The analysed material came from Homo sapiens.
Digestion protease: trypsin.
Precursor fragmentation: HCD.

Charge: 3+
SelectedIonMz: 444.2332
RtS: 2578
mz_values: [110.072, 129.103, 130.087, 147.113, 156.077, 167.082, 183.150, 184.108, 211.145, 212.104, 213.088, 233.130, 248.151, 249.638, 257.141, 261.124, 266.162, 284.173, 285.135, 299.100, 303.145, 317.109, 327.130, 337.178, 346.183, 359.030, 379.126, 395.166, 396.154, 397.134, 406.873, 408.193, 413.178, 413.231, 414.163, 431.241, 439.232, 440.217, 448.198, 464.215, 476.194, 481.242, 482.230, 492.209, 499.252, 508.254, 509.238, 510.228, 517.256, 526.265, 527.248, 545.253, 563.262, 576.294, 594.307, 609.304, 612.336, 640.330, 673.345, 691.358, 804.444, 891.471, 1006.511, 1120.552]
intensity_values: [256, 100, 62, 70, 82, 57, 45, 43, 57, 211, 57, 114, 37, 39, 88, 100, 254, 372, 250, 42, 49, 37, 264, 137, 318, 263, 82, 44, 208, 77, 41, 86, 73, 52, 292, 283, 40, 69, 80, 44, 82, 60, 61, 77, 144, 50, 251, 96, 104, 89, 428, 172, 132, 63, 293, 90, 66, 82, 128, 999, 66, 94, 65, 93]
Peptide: IPNN[Deamidated]SLPYFHK
Reliability: likely, 75%
Lower-ranked matches: IPN[Deamidated]NSLPYFHK - unlikely, 25%
The fragments leave the site open.
Protein's organism: Homo sapiens
Fragment annotation, taking the likeliest candidate:
- 110.072: H immonium
- 129.103: y1-H2O
- 130.087: y1-NH3
- 147.113: y1
- 183.150: a2
- 184.108: internal PN-CO
- 211.145: b2
- 212.104: internal PN
- 233.130: internal PY-CO
- 257.141: internal FH-CO
- 261.124: internal PY
- 266.162: y2-H2O
- 284.173: y2
- 285.135: internal FH
- 299.100: internal NN[Deamidated]S-H2O
- 317.109: internal NN[Deamidated]S
- 327.130: internal PNN[Deamidated]
- 346.183: y5^2
- 408.193: internal PYF
- 413.231: y3-H2O
- 414.163: internal PNN[Deamidated]S
- 431.241: y3
- 440.217: b4
- 448.198: internal YFH
- 499.252: a5
- 509.238: b5-H2O
- 527.248: b5
- 545.253: internal PYFH
- 576.294: y4-H2O
- 594.307: y4
- 609.304: y10^2
- 612.336: a6
- 640.330: b6
- 691.358: y5
- 804.444: y6
- 891.471: y7
- 1006.511: y8
- 1120.552: y9